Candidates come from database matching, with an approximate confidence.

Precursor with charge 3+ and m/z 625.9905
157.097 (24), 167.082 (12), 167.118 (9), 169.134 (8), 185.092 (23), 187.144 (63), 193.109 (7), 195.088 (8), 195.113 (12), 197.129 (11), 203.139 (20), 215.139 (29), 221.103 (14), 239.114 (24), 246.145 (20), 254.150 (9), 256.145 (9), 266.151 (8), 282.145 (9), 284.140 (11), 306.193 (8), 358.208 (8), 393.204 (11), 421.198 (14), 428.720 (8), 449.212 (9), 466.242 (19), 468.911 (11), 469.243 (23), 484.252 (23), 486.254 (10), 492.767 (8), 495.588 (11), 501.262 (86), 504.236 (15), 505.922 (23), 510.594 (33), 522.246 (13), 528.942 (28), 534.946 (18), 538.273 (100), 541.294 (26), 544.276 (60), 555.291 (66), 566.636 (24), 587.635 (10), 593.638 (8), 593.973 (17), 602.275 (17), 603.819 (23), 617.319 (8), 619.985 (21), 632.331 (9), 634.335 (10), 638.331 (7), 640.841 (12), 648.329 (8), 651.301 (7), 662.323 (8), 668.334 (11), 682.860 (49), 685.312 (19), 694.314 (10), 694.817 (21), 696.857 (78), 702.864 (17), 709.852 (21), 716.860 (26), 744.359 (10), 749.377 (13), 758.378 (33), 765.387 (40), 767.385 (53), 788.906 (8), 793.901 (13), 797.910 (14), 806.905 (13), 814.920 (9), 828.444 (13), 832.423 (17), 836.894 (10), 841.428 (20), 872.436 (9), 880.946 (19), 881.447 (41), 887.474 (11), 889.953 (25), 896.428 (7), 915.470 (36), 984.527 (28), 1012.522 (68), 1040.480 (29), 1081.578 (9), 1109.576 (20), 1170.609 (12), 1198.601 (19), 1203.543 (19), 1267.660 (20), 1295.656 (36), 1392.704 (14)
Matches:
1. PPSGPTYRGPVPWHTIN, 99%
Chemical formula: C87H126N24O23
Mass error: +3.7 ppm
Intensity explained: 31%
Source protein: Acid ceramidase (Asah1, Q9WV54)
Location: 36-52
Protein's organism: Mus musculus
Measured neutral mass: 1874.950 Da
Identified fragments: {"a2": 167.118, "b2": 195.113, "y2": 246.145, "a3": 254.150, "b3": 282.145, "int PWH": 421.198, "b8++": 428.720, "y4-H2O": 466.242, "y4": 484.252, "int PWHT": 522.246, "b11++": 555.291, "y16+++": 593.638, "b12++": 603.819, "int PVPWH": 617.319, "precursor-H2O+++": 619.985, "b13++": 696.857, "y6-H2O": 749.377, "b14++": 765.387, "y6": 767.385, "y14-H2O++": 788.906, "y14++": 797.910, "b15-H2O++": 806.905, "y15-H2O++": 832.423, "y15++": 841.428, "y16-H2O++": 880.946, "y16-NH3++": 881.447, "y16++": 889.953, "b9-NH3": 896.428, "a11": 1081.578, "b11": 1109.576, "b13": 1392.704}

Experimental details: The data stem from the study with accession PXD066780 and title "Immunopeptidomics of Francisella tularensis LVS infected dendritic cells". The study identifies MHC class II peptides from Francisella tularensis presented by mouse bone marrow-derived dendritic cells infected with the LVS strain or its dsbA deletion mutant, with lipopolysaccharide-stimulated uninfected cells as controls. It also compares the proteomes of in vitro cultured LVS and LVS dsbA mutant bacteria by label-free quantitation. Data were acquired on peptides that had not been treated with a protease. The instrument used was Q Exactive.